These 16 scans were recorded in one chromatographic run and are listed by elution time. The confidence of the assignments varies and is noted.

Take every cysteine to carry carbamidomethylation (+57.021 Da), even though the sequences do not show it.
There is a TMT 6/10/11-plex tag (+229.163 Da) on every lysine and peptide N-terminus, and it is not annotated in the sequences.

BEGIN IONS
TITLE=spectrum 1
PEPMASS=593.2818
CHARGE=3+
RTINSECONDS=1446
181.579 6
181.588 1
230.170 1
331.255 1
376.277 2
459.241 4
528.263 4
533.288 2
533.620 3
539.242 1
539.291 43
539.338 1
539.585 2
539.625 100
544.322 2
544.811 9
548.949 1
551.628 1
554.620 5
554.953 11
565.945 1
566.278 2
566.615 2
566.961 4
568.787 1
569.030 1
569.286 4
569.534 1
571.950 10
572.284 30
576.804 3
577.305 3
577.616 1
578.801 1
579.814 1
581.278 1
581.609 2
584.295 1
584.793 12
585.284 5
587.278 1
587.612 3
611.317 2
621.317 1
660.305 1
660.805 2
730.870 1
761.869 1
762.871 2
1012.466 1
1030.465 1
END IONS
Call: NDS[Phospho]SSNM[Oxidation]RGQK
ID confidence: 85%
Runners-up: NDSS[Phospho]SNM[Oxidation]RGQK (confidence 5%)
Positional isomers that this scan does not fully resolve.
Matched intensity: 12%
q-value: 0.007
Protein's organism: Plasmodium falciparum
Matched peaks (best match): {"376.277": "y1 +K", "533.288": "y7 2+", "576.804": "y8 2+ +S", "660.305": "y9 2+ +S[Phospho]", "459.241": "b2 +ND", "611.317": "y9-H3PO4 2+", "528.263": "b3-H3PO4", "571.950": "parent-CH4SO 3+", "587.278": "parent-H2O 3+", "587.612": "parent-NH3 3+", "230.170": "intact tag", "577.305": "y8 2+ 13C"}

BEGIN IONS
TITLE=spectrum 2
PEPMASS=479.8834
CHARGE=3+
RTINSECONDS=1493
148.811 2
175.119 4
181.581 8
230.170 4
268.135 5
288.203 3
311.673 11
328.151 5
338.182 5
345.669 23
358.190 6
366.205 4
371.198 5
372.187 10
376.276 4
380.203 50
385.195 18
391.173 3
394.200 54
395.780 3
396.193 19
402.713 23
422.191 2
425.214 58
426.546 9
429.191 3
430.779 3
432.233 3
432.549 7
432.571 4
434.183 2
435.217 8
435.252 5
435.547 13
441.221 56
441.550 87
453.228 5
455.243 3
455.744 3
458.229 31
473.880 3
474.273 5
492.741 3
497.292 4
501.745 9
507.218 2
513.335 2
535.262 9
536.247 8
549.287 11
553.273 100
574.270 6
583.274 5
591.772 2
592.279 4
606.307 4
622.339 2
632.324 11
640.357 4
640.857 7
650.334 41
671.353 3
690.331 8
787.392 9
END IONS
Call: SYS[Phospho]THQSYR
ID confidence: 60%
Runners-up: S[Phospho]YSTHQSYR (confidence 35%)
Positional isomers that this scan does not fully resolve.
Protein's organism: Plasmodium falciparum
Matched peaks (best match): {"175.119": "y1 +R", "338.182": "y2 +Y", "425.214": "y3 +S", "553.273": "y4 +Q", "690.331": "y5 +H", "345.669": "y5 2+", "396.193": "y6 2+ +T", "507.218": "b6 2+", "535.262": "y4-H2O", "536.247": "y4-NH3", "268.135": "y4-H2O 2+", "549.287": "b3-H3PO4", "650.334": "b4-H3PO4", "787.392": "b5-H3PO4", "394.200": "b5-H3PO4 2+", "434.183": "b5-H2O 2+", "458.229": "b6-H3PO4 2+", "501.745": "b7-H3PO4 2+", "583.274": "b8-H3PO4 2+", "473.880": "parent-H2O 3+", "230.170": "intact tag"}

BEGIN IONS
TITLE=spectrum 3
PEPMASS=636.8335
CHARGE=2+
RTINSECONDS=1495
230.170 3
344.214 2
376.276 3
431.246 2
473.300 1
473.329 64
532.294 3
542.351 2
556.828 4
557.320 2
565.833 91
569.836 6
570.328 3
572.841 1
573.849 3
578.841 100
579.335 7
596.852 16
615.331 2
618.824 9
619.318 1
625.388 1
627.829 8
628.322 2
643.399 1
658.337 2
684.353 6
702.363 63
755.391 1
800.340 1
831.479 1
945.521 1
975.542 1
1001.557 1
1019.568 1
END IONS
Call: NSTTS[Phospho]PK
ID confidence: 90%
Runners-up: NSTT[Phospho]SPK (confidence 5%)
Positional isomers that this scan does not fully resolve.
Matched intensity: 38%
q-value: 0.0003
Protein's organism: Plasmodium falciparum
Matched peaks (best match): {"376.276": "y1 +K", "473.329": "y2 +P", "344.214": "b1 +N", "431.246": "b2 +S", "532.294": "b3 +T", "800.340": "b5 +TS[Phospho]", "542.351": "y3-H3PO4", "643.399": "y4-H3PO4", "831.479": "y6-H3PO4", "615.331": "b4-H2O", "702.363": "b5-H3PO4", "627.829": "parent-H2O 2+", "628.322": "parent-NH3 2+", "230.170": "intact tag"}

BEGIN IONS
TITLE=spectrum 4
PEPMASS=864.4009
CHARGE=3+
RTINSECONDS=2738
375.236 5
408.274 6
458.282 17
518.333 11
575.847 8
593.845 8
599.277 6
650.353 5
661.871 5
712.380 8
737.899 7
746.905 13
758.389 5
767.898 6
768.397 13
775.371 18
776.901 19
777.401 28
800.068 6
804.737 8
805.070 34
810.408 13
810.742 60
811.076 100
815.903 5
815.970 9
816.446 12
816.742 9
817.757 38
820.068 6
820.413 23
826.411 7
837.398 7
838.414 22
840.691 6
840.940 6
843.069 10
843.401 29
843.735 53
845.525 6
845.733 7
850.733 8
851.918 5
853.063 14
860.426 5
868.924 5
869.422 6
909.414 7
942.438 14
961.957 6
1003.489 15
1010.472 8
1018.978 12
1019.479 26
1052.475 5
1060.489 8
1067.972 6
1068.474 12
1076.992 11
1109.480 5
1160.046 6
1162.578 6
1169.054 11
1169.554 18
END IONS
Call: LKNENESM[Oxidation]NS[Phospho]DGNNDVTR
ID confidence: 80%
Runners-up: LKNENES[Phospho]M[Oxidation]NSDGNNDVTR (confidence 5%)
Positional isomers that this scan does not fully resolve.
Protein's organism: Plasmodium falciparum
Matched peaks (best match): {"375.236": "y3 +VTR", "775.371": "y7", "593.845": "b6 2+", "767.898": "b9 2+ +SM[Oxidation]N", "1160.046": "b17-H3PO4 2+", "843.069": "parent-CH4SO 3+"}

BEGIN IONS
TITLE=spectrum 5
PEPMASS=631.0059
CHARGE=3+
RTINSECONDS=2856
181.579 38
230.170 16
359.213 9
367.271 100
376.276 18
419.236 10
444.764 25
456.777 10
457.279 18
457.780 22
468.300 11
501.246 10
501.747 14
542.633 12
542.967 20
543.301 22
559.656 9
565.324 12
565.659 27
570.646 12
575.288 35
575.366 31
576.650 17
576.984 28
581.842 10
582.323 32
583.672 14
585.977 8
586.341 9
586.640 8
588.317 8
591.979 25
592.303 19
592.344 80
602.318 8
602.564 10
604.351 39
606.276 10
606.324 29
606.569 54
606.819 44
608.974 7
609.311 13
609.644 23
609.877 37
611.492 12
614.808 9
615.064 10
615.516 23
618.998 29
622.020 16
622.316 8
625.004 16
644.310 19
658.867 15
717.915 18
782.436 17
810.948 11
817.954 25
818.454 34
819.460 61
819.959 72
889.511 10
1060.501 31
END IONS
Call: ETDS[Phospho]LTSDKK
ID confidence: 85%
Runners-up: ETDSLT[Phospho]SDKK (confidence 10%)
Positional isomers that this scan does not fully resolve.
Matched intensity: 25%
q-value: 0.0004
Protein's organism: Plasmodium falciparum
Matched peaks (best match): {"376.276": "y1 +K", "367.271": "y2 2+ +K", "468.300": "y4 2+ +SD", "575.366": "y6 2+ +LT", "658.867": "y7 2+ +S[Phospho]", "359.213": "b1 +E", "575.288": "b3 +TD", "609.877": "y7-H3PO4 2+", "717.915": "y9-H3PO4 2+", "644.310": "b4-H3PO4", "1060.501": "b8-H3PO4", "625.004": "parent-H2O 3+", "230.170": "intact tag"}

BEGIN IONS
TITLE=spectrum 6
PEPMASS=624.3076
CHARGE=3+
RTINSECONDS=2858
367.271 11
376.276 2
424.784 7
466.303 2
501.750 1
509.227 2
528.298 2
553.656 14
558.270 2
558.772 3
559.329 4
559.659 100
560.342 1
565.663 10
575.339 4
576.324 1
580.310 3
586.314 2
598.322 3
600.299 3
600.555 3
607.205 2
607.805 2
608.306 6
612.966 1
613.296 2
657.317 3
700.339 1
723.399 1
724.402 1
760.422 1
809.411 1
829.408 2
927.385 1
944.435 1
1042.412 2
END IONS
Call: HENIYDNVNS[Phospho]K
ID confidence: 90%
Runners-up: n/a
Matched intensity: 5%
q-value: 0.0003
Protein's organism: Plasmodium falciparum
Matched peaks: {"376.276": "y1 +K", "657.317": "y3 +NS[Phospho]", "723.399": "b4", "558.270": "b7 2+ +YDN", "607.805": "b8 2+ +V"}

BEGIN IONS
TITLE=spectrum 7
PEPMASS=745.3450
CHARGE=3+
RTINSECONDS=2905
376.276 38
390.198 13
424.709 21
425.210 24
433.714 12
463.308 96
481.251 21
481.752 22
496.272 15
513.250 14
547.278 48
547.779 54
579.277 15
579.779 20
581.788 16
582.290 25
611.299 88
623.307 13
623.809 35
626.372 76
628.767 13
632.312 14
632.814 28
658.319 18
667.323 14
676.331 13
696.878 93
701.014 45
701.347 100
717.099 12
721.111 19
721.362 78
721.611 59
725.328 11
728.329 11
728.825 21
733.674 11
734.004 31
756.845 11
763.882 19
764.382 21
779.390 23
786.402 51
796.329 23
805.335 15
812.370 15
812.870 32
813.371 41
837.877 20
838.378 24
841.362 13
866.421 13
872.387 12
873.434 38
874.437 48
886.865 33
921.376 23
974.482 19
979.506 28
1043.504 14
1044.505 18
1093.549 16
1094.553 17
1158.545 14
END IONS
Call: EHDPASINS[Phospho]TSCYSK
ID confidence: 98%
Runners-up: n/a
Matched intensity: 45%
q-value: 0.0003
Protein's organism: Plasmodium falciparum
Matched peaks: {"376.276": "y1 +K", "463.308": "y2 +S", "626.372": "y3 +Y", "786.402": "y4 +C", "873.434": "y5 +S", "974.482": "y6 +T", "728.329": "y10 2+", "812.370": "y12 2+ +PA", "496.272": "b2 +EH", "611.299": "b3 +D", "779.390": "b5 +PA", "390.198": "b5 2+", "866.421": "b6 +S", "433.714": "b6 2+", "979.506": "b7 +I", "1093.549": "b8 +N", "547.278": "b8 2+", "1043.504": "y7-H3PO4", "579.277": "y8-H3PO4 2+", "424.709": "b6-H2O 2+", "481.251": "b7-H2O 2+", "581.788": "b9-H3PO4 2+", "632.312": "b10-H3PO4 2+", "481.752": "b7-H2O 2+ 13C", "547.779": "b8 2+ 13C", "579.779": "y8-H3PO4 2+ 13C", "1044.505": "y7-H3PO4 13C", "1094.553": "b8 13C"}

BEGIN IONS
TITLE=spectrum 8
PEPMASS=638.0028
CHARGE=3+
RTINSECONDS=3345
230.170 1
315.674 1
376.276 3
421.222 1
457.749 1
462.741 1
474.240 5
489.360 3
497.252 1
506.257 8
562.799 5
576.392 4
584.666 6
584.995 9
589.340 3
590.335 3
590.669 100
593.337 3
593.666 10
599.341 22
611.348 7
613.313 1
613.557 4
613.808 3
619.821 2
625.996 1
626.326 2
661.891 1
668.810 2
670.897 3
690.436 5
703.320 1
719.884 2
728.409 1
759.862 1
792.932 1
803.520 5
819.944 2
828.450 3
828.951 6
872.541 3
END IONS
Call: EDRPNT[Phospho]SLNSLK
ID confidence: 60%
Runners-up: EDRPNTS[Phospho]LNSLK (confidence 35%)
Positional isomers that this scan does not fully resolve.
Protein's organism: Plasmodium falciparum
Matched peaks (best match): {"376.276": "y1 +K", "489.360": "y2 +L", "576.392": "y3 +S", "690.436": "y4 +N", "803.520": "y5 +L", "719.884": "y10 2+", "474.240": "b2 +ED", "315.674": "b3 2+ +R", "421.222": "b5 2+ +PN", "668.810": "b9 2+", "872.541": "y6-H2O", "670.897": "y10-H3PO4 2+", "728.409": "y11-H3PO4 2+", "613.313": "b3-NH3", "462.741": "b6-H3PO4 2+", "506.257": "b7-H3PO4 2+", "562.799": "b8-H3PO4 2+", "619.821": "b9-H3PO4 2+", "703.320": "b10-H2O 2+", "759.862": "b11-H2O 2+", "230.170": "intact tag"}

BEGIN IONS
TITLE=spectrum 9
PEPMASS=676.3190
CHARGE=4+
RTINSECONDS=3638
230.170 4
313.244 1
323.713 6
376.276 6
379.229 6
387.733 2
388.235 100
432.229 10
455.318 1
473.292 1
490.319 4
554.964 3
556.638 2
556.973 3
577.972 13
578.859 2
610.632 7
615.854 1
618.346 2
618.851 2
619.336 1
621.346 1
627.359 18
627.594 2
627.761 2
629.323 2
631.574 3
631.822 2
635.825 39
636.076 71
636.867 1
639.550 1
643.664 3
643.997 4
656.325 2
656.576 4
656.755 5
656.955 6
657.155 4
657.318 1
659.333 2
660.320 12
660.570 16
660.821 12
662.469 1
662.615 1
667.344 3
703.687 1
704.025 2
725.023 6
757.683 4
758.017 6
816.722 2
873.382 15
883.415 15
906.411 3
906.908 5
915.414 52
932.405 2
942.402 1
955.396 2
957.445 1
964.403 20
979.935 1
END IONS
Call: SDYYDS[Phospho]REM[Oxidation]LNLDERNK
ID confidence: 99%
Runners-up: n/a
Matched intensity: 54%
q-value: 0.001
Protein's organism: Plasmodium falciparum
Matched peaks: {"376.276": "y1 +K", "490.319": "y2 +N", "323.713": "y3 2+ +R", "388.235": "y4 2+ +E", "615.854": "y8 2+", "554.964": "y11 3+ +REM[Oxidation]", "610.632": "y12 3+ +S[Phospho]", "757.683": "y15 3+ +YYD", "432.229": "b2 +SD", "873.382": "b5 +YYD", "964.403": "b13 2+", "473.292": "y2-NH3", "379.229": "y4-H2O 2+", "942.402": "b6-H3PO4", "915.414": "b13-H3PO4 2+", "955.396": "b13-H2O 2+", "979.935": "b14-H3PO4 2+", "660.320": "parent-CH4SO 4+", "230.170": "intact tag", "660.570": "parent-CH4SO 4+ 13C", "660.821": "parent-CH4SO 4+ 13C2", "758.017": "y15 3+ 13C"}

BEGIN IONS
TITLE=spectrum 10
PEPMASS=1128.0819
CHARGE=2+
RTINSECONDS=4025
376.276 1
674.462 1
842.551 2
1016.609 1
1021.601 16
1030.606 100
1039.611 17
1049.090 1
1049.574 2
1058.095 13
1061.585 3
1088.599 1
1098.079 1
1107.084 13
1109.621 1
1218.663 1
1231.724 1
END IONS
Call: SKS[Phospho]VS[Phospho]VSENETIK
ID confidence: 60%
Runners-up: SKS[Phospho]VSVS[Phospho]ENETIK (confidence 5%); S[Phospho]KSVS[Phospho]VSENETIK (confidence 5%); SKSVS[Phospho]VS[Phospho]ENETIK (confidence 5%)
Positional isomers that this scan does not fully resolve.
Matched peaks (best match): {"376.276": "y1 +K", "1049.574": "y7", "674.462": "b2 +SK", "842.551": "b4-H3PO4"}

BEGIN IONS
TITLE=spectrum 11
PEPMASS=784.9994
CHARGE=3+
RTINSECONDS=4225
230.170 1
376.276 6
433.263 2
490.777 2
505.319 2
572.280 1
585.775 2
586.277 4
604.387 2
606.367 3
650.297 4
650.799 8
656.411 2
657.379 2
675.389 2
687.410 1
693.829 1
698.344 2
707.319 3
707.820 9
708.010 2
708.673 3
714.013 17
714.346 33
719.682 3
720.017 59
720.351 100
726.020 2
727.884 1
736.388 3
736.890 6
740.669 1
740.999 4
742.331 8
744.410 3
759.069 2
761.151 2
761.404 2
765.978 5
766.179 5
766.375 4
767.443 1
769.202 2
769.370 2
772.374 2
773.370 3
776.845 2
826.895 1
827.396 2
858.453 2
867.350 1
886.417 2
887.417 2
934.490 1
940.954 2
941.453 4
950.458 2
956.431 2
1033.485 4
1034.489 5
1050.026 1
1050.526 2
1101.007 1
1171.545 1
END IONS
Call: YSYENFHENS[Phospho]S[Phospho]TEK
ID confidence: 85%
Runners-up: n/a
Matched intensity: 12%
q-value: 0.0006
Protein's organism: Plasmodium falciparum
Matched peaks: {"376.276": "y1 +K", "505.319": "y2 +E", "606.367": "y3 +T", "773.370": "y4 +S[Phospho]", "772.374": "b4", "886.417": "b5 +N", "1033.485": "b6 +F", "585.775": "b7 2+ +H", "650.297": "b8 2+ +E", "707.319": "b9 2+ +N", "675.389": "y4-H3PO4", "956.431": "y6-H3PO4", "742.331": "y10-H3PO4 2+", "230.170": "intact tag", "887.417": "b5 13C"}

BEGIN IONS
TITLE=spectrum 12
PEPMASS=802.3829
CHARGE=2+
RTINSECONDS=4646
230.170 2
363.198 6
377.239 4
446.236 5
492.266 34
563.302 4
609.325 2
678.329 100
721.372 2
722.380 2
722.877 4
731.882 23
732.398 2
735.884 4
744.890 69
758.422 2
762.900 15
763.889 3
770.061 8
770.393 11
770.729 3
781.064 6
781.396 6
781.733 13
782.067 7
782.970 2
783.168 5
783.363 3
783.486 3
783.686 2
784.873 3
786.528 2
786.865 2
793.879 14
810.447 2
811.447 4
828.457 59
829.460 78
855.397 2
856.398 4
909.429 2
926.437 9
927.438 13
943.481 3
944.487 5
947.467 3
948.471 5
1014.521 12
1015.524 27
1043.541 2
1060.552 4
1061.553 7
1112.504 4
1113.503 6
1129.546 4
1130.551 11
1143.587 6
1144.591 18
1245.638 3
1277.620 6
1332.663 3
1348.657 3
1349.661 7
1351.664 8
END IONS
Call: FDADAPTIT[Phospho]TSR
ID confidence: 90%
Runners-up: FDADAPTITTS[Phospho]R (confidence 5%)
Positional isomers that this scan does not fully resolve.
Matched intensity: 37%
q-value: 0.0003
Protein's organism: Plasmodium falciparum
Matched peaks (best match): {"363.198": "y3 +TSR", "855.397": "y7", "926.437": "y8 +A", "1112.504": "y10 +AD", "377.239": "b1 +F", "492.266": "b2 +D", "563.302": "b3 +A", "678.329": "b4 +D", "947.467": "b7 +APT", "1060.552": "b8 +I", "446.236": "y4-H3PO4", "828.457": "y8-H3PO4", "943.481": "y9-H3PO4", "1014.521": "y10-H3PO4", "1129.546": "y11-H3PO4", "1143.587": "b9-H3PO4", "230.170": "intact tag"}

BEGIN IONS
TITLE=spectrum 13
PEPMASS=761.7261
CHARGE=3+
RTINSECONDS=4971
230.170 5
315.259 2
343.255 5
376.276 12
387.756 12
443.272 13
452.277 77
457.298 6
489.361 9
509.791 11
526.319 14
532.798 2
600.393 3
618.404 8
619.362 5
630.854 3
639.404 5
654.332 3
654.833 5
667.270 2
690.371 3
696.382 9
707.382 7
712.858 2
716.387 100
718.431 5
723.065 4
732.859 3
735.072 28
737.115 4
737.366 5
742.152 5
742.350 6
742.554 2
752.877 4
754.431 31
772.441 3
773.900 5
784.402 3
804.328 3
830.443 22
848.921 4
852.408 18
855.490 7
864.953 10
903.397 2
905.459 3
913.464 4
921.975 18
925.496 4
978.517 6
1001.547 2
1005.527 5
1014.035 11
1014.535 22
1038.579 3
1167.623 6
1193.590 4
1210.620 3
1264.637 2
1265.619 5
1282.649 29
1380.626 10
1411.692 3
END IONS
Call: INS[Phospho]LDGNIEDEREIK
ID confidence: 99%
Runners-up: n/a
Matched intensity: 73%
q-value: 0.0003
Protein's organism: Plasmodium falciparum
Matched peaks: {"376.276": "y1 +K", "489.361": "y2 +I", "618.404": "y3 +E", "387.756": "y4 2+ +R", "452.277": "y5 2+ +E", "509.791": "y6 2+ +D", "630.854": "y8 2+ +IE", "716.387": "y10 2+ +GN", "773.900": "y11 2+ +D", "830.443": "y12 2+ +L", "343.255": "b1 +I", "457.298": "b2 +N", "852.408": "b5 +S[Phospho]LD", "1380.626": "b10", "600.393": "y3-H2O", "443.272": "y5-H2O 2+", "1001.547": "y6-NH3", "707.382": "y10-H2O 2+", "864.953": "y13-H3PO4 2+", "921.975": "y14-H3PO4 2+", "526.319": "b3-H3PO4", "639.404": "b4-H3PO4", "754.431": "b5-H3PO4", "925.496": "b7-H3PO4", "1038.579": "b8-H3PO4", "1167.623": "b9-H3PO4", "1282.649": "b10-H3PO4", "1411.692": "b11-H3PO4", "784.402": "b12-H3PO4 2+", "848.921": "b13-H3PO4 2+", "905.459": "b14-H3PO4 2+", "315.259": "a1", "230.170": "intact tag"}

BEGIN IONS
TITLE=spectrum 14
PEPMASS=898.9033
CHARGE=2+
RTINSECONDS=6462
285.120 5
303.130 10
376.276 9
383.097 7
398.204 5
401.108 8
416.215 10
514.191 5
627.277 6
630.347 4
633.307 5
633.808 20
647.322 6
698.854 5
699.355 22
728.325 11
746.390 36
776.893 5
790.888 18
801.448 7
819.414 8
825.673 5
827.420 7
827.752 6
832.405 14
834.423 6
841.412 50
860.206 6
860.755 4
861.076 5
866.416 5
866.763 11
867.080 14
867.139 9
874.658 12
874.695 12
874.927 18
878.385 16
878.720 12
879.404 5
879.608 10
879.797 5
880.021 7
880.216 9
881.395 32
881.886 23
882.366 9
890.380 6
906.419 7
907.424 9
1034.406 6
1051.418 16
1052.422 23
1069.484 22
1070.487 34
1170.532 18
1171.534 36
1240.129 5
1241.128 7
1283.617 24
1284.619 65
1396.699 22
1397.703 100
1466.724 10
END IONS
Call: TSNDVCYTLISNT[Phospho]
ID confidence: 75%
Runners-up: TSNDVCYTLIS[Phospho]NT (confidence 20%)
Positional isomers that this scan does not fully resolve.
Protein's organism: Plasmodium falciparum
Matched peaks (best match): {"401.108": "y3 +SNT[Phospho]", "514.191": "y4 +I", "627.277": "y5 +L", "728.325": "y6 +T", "1051.418": "y8 +CY", "647.322": "b4", "746.390": "b5 +V", "906.419": "b6 +C", "1069.484": "b7 +Y", "1170.532": "b8 +T", "1283.617": "b9 +L", "1396.699": "b10 +I", "303.130": "y3-H3PO4", "383.097": "y3-H2O", "416.215": "y4-H3PO4", "630.347": "y6-H3PO4"}

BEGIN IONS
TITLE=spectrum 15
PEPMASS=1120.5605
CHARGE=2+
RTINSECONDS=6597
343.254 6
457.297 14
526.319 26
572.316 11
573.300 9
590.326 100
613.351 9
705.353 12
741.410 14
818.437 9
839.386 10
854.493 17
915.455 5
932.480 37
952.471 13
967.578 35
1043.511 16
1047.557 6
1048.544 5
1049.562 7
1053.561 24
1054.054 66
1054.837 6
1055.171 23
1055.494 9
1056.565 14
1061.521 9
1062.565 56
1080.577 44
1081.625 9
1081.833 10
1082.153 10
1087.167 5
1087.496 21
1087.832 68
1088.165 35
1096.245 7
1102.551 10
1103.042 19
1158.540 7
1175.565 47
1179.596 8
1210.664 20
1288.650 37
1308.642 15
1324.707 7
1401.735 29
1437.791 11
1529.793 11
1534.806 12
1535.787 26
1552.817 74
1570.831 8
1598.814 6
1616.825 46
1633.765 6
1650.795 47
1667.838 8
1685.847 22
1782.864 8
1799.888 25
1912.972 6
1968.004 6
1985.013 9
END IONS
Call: LNS[Phospho]SQLLNENLDNTLSR
ID confidence: 95%
Runners-up: LNSS[Phospho]QLLNENLDNTLSR (confidence 5%)
Positional isomers that this scan does not fully resolve.
Matched intensity: 60%
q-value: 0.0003
Protein's organism: Plasmodium falciparum
Matched peaks (best match): {"590.326": "y5", "705.353": "y6 +D", "818.437": "y7 +L", "932.480": "y8 +N", "1061.521": "y9 +E", "1175.565": "y10 +N", "1288.650": "y11 +L", "1401.735": "y12 +L", "1529.793": "y13 +Q", "1616.825": "y14 +S", "343.254": "b1 +L", "457.297": "b2 +N", "839.386": "b5 +S[Phospho]SQ", "952.471": "b6 +L", "1179.596": "b8 +LN", "1308.642": "b9 +E", "1650.795": "b12 +NLD", "572.316": "y5-H2O", "573.300": "y5-NH3", "915.455": "y8-NH3", "1043.511": "y9-H2O", "1158.540": "y10-NH3", "1598.814": "y14-H2O", "1685.847": "y15-H3PO4", "1799.888": "y16-H3PO4", "526.319": "b3-H3PO4", "613.351": "b4-H3PO4", "741.410": "b5-H3PO4", "854.493": "b6-H3PO4", "967.578": "b7-H3PO4", "1081.625": "b8-H3PO4", "1210.664": "b9-H3PO4", "1324.707": "b10-H3PO4", "1437.791": "b11-H3PO4", "1552.817": "b12-H3PO4", "1633.765": "b12-NH3"}

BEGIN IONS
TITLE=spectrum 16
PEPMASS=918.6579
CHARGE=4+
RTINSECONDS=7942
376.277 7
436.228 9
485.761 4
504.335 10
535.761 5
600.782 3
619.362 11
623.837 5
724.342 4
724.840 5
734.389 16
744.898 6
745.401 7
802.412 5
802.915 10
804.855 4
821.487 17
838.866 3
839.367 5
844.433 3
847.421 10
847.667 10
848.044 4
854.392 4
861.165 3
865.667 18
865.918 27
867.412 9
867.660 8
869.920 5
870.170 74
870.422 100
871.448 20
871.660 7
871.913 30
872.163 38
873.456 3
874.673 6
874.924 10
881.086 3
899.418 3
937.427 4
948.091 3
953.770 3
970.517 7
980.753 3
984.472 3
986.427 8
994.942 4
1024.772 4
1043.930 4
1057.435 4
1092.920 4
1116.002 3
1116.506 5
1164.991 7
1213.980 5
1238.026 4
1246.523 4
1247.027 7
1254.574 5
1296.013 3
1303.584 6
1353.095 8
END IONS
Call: YNYERDETFCS[Phospho]LT[Phospho]DLEYIVHDDQK
ID confidence: 85%
Runners-up: YNYERDET[Phospho]FCSLT[Phospho]DLEYIVHDDQK (confidence 5%)
Positional isomers that this scan does not fully resolve.
Matched intensity: 20%
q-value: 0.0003
Protein's organism: Plasmodium falciparum
Matched peaks (best match): {"376.277": "y1 +K", "504.335": "y2 +Q", "619.362": "y3 +D", "734.389": "y4 +D", "871.448": "y5 +H", "436.228": "y5 2+", "970.517": "y6 +V", "485.761": "y6 2+", "623.837": "y8 2+ +YI", "744.898": "y10 2+ +LE", "802.412": "y11 2+ +D", "535.761": "b6 2+", "724.342": "b9 2+ +ETF", "838.866": "b11-H3PO4 2+", "724.840": "b9 2+ 13C", "745.401": "y10 2+ 13C", "839.367": "b11-H3PO4 2+ 13C"}

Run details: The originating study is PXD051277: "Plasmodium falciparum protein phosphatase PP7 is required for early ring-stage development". Source organism: Plasmodium falciparum 3D7. Digestion enzyme: trypsin. Instrument and fragmentation method: Orbitrap Eclipse, CID.